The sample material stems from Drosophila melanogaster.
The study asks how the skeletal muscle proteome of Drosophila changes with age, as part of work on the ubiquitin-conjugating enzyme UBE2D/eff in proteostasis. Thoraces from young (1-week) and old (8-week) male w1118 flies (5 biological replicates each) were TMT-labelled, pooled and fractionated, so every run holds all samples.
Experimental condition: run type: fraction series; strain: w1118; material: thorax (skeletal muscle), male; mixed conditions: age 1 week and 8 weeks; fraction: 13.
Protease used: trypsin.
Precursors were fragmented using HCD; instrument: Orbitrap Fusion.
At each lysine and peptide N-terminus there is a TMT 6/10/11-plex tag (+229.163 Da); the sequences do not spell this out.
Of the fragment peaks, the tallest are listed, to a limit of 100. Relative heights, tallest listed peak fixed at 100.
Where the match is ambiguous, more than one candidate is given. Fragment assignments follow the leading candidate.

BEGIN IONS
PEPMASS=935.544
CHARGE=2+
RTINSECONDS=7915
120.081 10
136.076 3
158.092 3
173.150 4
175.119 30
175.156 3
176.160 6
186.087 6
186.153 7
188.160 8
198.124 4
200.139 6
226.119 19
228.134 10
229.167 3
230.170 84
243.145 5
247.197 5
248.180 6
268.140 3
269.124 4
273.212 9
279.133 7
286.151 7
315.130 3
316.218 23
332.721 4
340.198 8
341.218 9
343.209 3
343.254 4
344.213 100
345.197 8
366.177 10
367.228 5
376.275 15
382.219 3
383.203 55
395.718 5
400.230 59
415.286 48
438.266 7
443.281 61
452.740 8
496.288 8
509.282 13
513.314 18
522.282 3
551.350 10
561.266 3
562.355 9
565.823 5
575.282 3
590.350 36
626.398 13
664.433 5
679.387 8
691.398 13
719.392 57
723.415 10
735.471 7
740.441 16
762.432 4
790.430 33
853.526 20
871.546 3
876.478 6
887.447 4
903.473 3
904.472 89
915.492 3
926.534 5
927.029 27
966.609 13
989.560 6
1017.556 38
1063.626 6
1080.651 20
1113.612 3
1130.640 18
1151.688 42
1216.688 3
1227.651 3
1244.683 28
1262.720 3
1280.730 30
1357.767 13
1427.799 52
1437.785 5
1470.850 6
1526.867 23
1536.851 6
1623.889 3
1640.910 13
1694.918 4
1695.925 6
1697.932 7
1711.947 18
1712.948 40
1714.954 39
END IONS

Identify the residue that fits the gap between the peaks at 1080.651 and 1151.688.
Delta = 71.037; match: alanine (A) (residue mass 71.037).

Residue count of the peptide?
Length: 14 residues.

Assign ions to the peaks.
120.081 → immonium F
158.092 → y1-NH3
175.119 → y1
186.087 → int. AN
198.124 → int. PQ-CO
200.139 → int. NI-CO
226.119 → int. PQ
228.134 → int. NI
230.170 → cleaved tag
286.151 → y2-NH3
315.130 → int. EAN
316.218 → a1
341.218 → int. NIL
344.213 → b1
382.219 → y3-H2O
383.203 → y3-NH3
400.230 → y3
415.286 → a2
443.281 → b2
496.288 → y4-NH3
513.314 → y4
562.355 → a3
590.350 → b3
626.398 → y5
691.398 → a4
719.392 → b4
723.415 → y6-NH3
740.441 → y6
762.432 → a5
790.430 → b5
853.526 → y7
876.478 → a6
887.447 → b6-NH3
904.472 → b6
926.534 → precursor-H2O²⁺
927.029 → precursor-NH3²⁺
966.609 → y8
989.560 → a7
1017.556 → b7
1063.626 → y9-NH3
1080.651 → y9
1113.612 → b8-NH3
1130.640 → b8
1151.688 → y10
1216.688 → a9
1227.651 → b9-NH3
1244.683 → b9
1262.720 → y11-H2O
1280.730 → y11
1357.767 → b10
1427.799 → y12
1470.850 → b11
1526.867 → y13

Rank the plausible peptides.
1) NVFEANILNLLPQR | 99%

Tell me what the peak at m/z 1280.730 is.
The ion y11 accounts for m/z 1280.730: the last 11 residues (EANILNLLPQR), charge 1+.